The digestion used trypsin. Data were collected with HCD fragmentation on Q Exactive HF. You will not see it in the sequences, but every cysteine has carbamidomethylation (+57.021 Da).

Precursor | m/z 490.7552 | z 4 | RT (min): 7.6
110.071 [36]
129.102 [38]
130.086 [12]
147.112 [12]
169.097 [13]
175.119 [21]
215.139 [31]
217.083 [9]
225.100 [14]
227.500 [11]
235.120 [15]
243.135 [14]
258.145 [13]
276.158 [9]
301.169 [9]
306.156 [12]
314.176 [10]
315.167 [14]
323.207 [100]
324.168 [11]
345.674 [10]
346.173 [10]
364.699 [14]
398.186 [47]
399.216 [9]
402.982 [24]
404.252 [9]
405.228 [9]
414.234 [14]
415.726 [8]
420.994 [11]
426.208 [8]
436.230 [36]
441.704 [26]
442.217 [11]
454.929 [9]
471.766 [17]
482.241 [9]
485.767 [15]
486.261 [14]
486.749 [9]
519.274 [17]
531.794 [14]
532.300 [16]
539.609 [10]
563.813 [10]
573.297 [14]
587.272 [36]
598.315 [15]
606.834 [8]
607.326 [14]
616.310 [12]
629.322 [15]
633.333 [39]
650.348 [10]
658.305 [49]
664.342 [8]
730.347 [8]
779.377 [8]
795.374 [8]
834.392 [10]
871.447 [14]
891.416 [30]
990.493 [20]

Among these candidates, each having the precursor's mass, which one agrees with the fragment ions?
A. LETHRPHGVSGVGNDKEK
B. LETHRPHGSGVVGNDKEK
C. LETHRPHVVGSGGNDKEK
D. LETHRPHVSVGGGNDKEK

C
Count the b and y ions that match: 13 for A, 13 for B, 19 for C and 16 for D.

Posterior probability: 99%
Assignments: 110.071 -> H immonium, 129.102 -> y1-H2O, 130.086 -> y1-NH3, 147.112 -> y1, 215.139 -> a2, 243.135 -> b2, 258.145 -> y2-H2O, 276.158 -> y2, 345.674 -> y6++, 404.252 -> y3, 436.230 -> b7++, 485.767 -> b8++, 486.261 -> p-H2O++++, 486.749 -> y10-H2O++, 519.274 -> y4, 539.609 -> y15+++, 563.813 -> b10++, 573.297 -> y16+++, 598.315 -> b11-H2O++, 607.326 -> b11++, 616.310 -> y17+++, 633.333 -> y5, 664.342 -> b13++, 730.347 -> y7-NH3, 834.392 -> y8, 871.447 -> b7, 891.416 -> y9, 990.493 -> y10